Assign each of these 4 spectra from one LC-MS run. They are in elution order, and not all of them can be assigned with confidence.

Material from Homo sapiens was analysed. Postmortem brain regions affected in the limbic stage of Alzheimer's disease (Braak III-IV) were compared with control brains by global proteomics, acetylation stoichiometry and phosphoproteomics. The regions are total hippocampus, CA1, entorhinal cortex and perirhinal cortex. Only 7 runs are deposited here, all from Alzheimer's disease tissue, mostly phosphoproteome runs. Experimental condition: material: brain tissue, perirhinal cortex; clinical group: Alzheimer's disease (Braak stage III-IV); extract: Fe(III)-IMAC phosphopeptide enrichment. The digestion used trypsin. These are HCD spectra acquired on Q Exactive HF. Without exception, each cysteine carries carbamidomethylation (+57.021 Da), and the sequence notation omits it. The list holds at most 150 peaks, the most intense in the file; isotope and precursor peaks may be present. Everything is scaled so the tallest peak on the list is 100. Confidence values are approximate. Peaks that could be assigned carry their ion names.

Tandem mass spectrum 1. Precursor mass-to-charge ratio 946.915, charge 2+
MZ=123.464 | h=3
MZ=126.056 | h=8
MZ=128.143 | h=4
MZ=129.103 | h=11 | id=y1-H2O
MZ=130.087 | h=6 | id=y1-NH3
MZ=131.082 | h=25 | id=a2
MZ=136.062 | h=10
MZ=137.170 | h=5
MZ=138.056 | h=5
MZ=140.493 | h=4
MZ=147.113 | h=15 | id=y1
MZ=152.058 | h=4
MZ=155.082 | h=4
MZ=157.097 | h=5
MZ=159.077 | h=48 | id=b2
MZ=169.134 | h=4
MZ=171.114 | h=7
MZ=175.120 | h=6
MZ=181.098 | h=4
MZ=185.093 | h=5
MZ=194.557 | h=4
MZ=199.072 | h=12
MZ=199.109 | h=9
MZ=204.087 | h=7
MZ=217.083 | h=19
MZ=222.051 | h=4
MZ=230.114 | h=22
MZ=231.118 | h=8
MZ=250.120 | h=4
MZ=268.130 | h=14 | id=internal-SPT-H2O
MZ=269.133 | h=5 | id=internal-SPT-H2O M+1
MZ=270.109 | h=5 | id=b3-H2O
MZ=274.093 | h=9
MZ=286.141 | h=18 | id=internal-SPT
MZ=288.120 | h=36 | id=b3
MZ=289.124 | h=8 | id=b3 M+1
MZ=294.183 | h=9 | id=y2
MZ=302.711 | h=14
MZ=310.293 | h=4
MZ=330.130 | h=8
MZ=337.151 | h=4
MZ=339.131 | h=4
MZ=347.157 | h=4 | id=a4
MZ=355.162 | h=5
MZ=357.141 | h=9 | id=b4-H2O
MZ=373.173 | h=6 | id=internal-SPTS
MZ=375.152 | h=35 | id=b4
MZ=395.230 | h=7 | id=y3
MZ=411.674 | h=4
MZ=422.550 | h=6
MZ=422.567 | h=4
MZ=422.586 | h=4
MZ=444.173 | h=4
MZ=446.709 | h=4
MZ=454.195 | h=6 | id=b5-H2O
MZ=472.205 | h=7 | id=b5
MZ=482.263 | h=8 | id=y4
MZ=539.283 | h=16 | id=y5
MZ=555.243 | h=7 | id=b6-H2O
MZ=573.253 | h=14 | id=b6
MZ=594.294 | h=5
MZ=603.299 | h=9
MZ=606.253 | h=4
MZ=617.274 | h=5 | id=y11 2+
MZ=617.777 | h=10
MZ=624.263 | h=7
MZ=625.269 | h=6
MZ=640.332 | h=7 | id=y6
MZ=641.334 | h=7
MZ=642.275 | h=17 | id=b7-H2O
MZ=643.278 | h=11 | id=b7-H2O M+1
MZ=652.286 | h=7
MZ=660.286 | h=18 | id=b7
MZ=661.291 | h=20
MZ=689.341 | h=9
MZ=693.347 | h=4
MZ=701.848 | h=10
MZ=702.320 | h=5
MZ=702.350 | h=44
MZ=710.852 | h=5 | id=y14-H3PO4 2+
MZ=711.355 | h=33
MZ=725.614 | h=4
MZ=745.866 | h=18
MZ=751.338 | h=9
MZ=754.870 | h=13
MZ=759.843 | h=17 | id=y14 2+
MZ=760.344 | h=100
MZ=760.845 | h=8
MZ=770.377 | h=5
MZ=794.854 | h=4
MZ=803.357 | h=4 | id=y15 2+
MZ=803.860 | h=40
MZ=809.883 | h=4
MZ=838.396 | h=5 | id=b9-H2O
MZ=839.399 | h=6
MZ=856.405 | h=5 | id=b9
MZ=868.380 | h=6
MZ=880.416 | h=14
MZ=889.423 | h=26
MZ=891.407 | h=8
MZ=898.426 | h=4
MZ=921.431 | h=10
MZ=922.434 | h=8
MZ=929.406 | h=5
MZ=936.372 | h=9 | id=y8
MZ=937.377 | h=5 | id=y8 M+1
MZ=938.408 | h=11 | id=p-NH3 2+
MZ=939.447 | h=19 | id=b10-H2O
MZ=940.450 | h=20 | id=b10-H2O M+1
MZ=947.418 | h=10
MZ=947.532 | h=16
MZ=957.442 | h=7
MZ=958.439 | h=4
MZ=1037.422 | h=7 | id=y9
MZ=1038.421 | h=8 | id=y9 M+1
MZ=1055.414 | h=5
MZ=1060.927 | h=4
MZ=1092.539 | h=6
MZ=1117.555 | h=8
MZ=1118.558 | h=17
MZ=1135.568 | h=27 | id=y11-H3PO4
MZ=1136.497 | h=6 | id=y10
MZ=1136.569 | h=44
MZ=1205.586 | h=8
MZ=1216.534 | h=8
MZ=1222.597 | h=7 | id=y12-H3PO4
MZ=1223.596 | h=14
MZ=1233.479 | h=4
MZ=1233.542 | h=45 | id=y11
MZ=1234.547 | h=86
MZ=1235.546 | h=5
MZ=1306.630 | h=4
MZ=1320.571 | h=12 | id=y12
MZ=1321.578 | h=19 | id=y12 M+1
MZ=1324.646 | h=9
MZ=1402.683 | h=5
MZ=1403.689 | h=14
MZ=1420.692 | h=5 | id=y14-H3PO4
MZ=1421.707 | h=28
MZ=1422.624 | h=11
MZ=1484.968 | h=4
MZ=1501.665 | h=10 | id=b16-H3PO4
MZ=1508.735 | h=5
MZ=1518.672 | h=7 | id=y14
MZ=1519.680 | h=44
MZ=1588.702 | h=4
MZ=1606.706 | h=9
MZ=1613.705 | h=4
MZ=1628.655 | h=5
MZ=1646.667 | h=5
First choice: SAESPTSPVTS(+79.97)ETGSTFK (95%)
Calculated monoisotopic mass: 1891.8088 Da

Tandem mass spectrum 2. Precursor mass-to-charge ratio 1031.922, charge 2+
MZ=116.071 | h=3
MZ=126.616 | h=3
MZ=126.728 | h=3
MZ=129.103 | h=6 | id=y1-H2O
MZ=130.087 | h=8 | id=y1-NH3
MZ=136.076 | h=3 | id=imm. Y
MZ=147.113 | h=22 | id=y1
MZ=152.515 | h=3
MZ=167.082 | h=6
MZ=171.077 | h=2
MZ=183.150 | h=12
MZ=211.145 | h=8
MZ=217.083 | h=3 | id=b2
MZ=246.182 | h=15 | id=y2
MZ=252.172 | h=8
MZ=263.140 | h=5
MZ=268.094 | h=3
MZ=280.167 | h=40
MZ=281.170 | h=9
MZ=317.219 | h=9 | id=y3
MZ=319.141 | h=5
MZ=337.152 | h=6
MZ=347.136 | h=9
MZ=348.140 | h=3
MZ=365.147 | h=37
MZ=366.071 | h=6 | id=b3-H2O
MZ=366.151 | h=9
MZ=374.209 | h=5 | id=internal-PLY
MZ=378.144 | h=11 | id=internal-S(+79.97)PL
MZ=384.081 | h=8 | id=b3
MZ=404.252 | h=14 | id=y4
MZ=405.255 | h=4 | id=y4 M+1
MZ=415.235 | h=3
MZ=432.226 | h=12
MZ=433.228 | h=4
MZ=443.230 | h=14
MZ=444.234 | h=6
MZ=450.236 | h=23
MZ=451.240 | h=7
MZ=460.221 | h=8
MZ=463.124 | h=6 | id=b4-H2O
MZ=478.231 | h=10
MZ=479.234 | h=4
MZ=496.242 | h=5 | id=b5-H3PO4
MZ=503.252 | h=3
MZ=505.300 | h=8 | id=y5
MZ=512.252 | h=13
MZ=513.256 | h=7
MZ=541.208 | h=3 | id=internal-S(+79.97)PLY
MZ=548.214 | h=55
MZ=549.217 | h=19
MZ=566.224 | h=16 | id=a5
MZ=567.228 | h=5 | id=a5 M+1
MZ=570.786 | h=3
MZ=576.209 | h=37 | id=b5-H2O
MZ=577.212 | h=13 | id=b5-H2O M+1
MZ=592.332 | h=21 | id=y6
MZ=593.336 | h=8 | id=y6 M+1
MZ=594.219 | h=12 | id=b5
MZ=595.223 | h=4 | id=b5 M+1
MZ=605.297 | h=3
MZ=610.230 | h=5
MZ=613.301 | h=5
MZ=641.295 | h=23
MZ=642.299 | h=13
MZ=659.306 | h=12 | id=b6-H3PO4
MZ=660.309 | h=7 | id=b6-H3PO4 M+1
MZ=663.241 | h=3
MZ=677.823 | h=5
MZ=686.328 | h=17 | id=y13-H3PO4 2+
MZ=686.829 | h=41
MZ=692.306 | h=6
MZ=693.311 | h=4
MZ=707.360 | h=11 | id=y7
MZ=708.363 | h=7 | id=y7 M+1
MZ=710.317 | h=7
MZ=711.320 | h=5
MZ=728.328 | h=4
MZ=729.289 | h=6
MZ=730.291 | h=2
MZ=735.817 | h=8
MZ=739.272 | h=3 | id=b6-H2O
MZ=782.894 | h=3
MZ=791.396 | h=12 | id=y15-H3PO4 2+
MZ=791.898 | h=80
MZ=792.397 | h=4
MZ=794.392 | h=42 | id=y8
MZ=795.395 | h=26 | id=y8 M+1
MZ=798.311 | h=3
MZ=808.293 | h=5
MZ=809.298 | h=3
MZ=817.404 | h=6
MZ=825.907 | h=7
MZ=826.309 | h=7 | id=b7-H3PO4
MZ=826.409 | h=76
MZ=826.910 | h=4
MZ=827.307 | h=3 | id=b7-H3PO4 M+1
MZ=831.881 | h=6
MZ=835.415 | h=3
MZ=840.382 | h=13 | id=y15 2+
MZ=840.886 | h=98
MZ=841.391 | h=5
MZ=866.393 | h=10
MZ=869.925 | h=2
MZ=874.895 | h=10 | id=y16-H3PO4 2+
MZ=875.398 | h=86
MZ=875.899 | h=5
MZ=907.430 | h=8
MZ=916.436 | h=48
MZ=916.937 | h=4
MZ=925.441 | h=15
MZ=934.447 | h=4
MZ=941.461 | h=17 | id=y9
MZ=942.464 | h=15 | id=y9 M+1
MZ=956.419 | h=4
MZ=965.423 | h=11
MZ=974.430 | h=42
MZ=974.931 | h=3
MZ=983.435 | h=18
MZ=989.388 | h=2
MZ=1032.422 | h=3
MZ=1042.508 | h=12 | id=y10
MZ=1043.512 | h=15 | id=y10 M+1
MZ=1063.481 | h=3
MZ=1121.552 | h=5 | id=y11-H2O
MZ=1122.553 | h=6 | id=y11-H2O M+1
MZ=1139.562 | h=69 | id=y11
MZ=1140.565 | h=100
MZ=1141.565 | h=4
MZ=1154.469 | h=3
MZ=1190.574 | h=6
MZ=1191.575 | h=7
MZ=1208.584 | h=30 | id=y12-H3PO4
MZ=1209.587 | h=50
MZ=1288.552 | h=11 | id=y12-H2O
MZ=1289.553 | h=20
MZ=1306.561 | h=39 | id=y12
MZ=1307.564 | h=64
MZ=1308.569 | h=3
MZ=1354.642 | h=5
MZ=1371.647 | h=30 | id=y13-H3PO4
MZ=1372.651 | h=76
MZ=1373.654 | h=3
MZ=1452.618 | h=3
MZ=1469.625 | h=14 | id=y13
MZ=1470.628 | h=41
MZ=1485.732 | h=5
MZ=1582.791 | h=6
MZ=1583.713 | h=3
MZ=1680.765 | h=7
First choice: ESS(+79.97)PLYS(+79.97)PTFSDSTSAVK (95%) / ES(+79.97)SPLYS(+79.97)PTFSDSTSAVK (5%)
Calculated monoisotopic mass: 2061.8221 Da

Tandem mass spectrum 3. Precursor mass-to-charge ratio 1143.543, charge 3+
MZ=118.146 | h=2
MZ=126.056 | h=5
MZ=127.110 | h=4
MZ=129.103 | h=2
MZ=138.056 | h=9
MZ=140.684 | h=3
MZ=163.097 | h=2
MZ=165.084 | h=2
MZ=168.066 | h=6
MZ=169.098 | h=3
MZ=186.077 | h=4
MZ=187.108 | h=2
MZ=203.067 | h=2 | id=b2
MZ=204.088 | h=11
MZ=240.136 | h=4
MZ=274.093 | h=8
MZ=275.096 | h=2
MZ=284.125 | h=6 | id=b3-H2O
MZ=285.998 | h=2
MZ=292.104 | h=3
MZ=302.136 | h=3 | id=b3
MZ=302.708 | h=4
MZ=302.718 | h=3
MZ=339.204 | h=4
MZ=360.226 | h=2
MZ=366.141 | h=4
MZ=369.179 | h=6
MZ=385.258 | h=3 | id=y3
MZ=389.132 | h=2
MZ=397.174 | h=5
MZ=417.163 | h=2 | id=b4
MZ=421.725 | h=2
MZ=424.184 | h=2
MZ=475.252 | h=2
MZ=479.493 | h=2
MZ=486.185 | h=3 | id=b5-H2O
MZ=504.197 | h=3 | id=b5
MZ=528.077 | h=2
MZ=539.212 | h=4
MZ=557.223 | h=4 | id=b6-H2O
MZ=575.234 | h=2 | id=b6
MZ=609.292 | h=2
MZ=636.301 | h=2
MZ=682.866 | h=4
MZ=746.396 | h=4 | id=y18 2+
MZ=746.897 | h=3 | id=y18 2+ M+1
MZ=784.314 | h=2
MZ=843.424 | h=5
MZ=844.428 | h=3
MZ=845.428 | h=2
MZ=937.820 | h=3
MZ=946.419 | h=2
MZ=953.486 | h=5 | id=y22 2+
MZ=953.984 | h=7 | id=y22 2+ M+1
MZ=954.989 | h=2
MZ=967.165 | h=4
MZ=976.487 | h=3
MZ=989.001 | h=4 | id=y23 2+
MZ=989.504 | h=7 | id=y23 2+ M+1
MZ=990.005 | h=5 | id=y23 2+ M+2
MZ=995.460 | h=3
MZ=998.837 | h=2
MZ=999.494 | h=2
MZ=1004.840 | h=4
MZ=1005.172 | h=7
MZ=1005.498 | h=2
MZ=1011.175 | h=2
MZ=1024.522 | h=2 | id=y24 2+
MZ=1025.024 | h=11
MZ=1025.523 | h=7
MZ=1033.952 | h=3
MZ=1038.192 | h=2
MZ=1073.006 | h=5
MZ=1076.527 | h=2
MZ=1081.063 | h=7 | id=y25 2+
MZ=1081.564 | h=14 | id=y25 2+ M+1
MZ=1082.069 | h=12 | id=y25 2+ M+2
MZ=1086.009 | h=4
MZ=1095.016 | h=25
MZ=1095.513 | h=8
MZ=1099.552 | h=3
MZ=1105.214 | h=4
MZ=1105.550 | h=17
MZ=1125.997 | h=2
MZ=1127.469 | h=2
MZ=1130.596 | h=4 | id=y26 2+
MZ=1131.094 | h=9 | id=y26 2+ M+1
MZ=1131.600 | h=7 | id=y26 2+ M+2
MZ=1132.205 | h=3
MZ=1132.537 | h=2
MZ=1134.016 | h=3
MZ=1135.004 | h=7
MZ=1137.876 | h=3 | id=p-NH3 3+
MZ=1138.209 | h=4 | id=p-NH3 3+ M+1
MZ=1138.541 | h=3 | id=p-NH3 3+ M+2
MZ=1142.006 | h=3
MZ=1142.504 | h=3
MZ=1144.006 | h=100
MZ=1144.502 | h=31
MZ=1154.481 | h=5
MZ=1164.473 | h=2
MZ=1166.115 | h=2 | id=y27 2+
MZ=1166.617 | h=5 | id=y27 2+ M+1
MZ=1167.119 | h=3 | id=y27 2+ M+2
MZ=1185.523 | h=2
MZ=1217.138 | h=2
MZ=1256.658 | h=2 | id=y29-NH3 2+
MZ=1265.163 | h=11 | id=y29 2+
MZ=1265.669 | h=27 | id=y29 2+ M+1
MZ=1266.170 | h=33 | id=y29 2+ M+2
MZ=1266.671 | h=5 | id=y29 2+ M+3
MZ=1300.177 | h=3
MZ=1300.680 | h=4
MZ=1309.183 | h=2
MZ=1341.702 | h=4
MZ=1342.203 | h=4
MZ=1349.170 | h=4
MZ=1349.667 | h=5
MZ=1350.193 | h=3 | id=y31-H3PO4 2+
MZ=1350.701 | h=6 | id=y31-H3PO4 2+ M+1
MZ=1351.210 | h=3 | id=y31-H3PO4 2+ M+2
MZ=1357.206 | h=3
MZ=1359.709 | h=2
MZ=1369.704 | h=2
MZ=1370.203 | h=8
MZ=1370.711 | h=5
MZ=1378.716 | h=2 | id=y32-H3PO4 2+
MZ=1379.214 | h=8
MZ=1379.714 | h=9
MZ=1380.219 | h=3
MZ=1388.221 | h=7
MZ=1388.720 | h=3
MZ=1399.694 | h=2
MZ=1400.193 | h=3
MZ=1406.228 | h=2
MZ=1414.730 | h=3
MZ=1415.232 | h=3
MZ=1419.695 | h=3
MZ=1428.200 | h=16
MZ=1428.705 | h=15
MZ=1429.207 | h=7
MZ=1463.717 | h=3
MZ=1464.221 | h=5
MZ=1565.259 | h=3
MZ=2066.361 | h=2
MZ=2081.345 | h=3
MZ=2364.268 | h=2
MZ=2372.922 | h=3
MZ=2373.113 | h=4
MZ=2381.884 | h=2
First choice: DSVDSAGTS(+79.97)PTAVLAAGEEVGAGGGPGGGRPGAGTPLR (80%) / DSVDSAGT(+79.97)SPTAVLAAGEEVGAGGGPGGGRPGAGTPLR (5%)

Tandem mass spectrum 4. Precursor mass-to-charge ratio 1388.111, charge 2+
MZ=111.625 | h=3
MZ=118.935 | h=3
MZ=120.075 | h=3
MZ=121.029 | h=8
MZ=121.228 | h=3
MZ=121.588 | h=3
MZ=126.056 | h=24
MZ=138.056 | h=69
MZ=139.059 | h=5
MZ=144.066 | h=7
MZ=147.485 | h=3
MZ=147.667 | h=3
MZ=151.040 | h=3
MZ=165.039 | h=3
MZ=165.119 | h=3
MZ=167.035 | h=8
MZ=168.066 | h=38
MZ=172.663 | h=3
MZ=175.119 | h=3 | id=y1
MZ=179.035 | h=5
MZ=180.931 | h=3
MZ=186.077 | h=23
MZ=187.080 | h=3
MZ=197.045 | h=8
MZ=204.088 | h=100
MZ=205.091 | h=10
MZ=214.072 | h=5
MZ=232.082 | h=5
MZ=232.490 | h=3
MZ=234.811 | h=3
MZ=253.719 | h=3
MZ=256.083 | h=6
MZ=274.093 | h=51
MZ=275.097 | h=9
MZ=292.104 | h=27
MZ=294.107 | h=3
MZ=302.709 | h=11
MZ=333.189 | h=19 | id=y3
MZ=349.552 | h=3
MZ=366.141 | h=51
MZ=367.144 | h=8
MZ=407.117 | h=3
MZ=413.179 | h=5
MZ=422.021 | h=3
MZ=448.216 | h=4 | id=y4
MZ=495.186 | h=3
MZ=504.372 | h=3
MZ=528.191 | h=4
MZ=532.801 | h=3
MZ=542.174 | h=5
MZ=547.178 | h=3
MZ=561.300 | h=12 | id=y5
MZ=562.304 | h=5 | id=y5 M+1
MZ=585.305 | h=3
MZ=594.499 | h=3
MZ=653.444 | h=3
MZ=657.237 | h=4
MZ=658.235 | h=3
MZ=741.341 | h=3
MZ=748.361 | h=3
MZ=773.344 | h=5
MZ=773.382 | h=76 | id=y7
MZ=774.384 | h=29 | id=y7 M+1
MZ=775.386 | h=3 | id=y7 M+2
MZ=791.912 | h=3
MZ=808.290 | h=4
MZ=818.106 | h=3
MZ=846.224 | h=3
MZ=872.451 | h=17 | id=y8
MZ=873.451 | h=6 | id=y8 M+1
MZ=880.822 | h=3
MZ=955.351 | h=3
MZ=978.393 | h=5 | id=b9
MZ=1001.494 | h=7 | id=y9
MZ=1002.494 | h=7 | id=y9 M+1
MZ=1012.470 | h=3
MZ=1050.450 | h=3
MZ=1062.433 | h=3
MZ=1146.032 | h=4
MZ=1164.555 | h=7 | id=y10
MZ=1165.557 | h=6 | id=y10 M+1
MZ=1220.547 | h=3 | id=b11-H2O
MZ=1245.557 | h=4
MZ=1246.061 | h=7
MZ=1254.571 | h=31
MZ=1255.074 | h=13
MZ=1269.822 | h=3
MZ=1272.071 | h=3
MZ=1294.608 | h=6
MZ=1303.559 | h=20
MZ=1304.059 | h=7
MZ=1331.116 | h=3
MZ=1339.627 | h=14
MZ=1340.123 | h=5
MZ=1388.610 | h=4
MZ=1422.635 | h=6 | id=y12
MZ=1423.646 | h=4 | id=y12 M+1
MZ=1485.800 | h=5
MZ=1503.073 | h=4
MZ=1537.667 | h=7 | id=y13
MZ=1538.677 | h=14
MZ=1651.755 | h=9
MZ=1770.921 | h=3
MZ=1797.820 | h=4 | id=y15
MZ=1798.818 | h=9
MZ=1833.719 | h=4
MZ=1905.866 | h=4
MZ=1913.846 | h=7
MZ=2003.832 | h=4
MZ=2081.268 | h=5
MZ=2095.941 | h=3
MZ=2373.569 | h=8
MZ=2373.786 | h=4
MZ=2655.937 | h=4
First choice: GLPSNNS(+79.97)LDFLDEEYEVPDLDGTR (70%) / GLPS(+79.97)NNSLDFLDEEYEVPDLDGTR (20%)